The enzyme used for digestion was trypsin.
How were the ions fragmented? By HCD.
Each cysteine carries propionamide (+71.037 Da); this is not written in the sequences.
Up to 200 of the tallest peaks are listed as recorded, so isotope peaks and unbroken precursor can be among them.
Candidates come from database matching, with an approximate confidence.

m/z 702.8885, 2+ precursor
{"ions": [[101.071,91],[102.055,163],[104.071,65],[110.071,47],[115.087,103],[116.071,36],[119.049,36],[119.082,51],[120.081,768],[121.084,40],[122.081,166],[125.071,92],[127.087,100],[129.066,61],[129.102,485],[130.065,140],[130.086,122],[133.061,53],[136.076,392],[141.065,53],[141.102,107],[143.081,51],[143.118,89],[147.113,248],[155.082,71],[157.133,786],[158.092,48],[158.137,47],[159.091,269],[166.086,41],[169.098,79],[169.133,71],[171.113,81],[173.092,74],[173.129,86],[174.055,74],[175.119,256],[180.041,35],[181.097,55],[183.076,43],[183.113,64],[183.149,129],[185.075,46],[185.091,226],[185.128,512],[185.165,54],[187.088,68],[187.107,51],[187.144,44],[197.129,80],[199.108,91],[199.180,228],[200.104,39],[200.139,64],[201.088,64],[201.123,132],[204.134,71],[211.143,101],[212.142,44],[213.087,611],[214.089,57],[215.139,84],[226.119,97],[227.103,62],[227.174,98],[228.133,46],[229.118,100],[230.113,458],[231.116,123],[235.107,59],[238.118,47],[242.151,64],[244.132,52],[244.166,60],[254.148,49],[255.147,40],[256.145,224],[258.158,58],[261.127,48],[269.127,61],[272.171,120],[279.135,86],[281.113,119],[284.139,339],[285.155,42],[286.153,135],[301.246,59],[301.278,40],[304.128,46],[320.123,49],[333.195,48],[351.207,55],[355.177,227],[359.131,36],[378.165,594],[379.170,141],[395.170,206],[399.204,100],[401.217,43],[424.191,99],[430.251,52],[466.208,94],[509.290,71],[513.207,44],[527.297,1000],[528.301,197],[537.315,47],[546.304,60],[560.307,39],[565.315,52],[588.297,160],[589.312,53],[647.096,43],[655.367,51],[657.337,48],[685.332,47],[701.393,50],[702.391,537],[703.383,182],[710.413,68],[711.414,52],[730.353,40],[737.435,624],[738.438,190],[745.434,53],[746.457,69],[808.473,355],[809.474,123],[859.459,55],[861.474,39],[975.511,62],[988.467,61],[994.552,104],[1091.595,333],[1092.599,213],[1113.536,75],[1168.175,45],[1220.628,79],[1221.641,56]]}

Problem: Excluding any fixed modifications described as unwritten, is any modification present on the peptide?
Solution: No, none to report.

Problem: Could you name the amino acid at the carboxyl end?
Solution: Lysine [K].

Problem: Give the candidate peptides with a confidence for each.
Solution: AIEPWAPLPPWK (firm, 99%)

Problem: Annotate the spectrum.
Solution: 102.055 -> imm(E); 129.102 -> y_1-H2O; 130.086 -> y_1-NH3; 147.113 -> y_1; 157.133 -> a_2; 158.137 -> a_2 isotope; 159.091 -> imm(W); 185.128 -> b_2; 333.195 -> y_2; 355.177 -> internal PWA; 430.251 -> y_3; 509.290 -> y_4-H2O; 527.297 -> y_4; 528.301 -> y_4 isotope; 546.304 -> y_9++; 565.315 -> internal PWAPL; 737.435 -> y_6; 738.438 -> y_6 isotope; 808.473 -> y_7; 809.474 -> y_7 isotope; 994.552 -> y_8; 1091.595 -> y_9; 1092.599 -> y_9 isotope; 1220.628 -> y_10; 1221.641 -> y_10 isotope

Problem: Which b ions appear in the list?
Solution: b2.

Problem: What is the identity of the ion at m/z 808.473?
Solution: m/z 808.473 is labelled y_7, which refers to the last 7 residues (APLPPWK), charge 1+.

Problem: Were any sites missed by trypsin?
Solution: No.

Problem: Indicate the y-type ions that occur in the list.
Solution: y1, y2, y3, y4, y6, y7, y8, y9 and y10.